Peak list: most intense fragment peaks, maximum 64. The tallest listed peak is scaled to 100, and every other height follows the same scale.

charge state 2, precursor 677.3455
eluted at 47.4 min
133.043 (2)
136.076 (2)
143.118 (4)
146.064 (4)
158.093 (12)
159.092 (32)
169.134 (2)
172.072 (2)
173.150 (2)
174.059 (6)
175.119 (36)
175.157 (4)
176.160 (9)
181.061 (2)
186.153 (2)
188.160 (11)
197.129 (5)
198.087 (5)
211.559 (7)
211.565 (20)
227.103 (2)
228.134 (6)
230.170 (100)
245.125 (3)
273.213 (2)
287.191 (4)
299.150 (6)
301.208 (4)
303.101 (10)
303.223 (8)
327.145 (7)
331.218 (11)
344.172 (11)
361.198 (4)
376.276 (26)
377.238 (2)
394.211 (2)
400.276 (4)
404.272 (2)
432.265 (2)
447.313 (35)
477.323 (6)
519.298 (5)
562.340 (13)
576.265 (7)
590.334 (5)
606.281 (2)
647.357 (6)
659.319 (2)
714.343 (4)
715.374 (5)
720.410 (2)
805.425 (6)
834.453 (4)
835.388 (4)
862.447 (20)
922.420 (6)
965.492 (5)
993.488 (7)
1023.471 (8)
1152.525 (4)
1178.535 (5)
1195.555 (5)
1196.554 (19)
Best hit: (tmt)-TTSAGTGGMWR - confident, 99%
PTMs: a TMT 6/10/11-plex tag on the N-terminus
Matched intensity: 54%
Bond coverage: 10 of 10
Neutral mass: 1352.676 Da
Labelled peaks: 158.093 is y1-NH3 | 159.092 is W immonium | 175.119 is y1 | 230.170 is cleaved tag | 303.223 is a1 | 331.218 is b1 | 344.172 is y2-NH3 | 361.198 is y2 | 404.272 is a2 | 432.265 is b2 | 519.298 is b3 | 562.340 is a4 | 590.334 is b4 | 606.281 is y5 | 647.357 is b5 | 805.425 is b7 | 834.453 is a8 | 835.388 is y8 | 862.447 is b8 | 922.420 is y9 | 965.492 is a9 | 993.488 is b9 | 1023.471 is y10

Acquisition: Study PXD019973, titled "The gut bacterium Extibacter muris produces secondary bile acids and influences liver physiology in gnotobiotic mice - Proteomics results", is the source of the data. organism=Mus musculus. Recorded for this sample: material: liver. The peptides result from digestion with trypsin. The measurements were made on Q Exactive HF.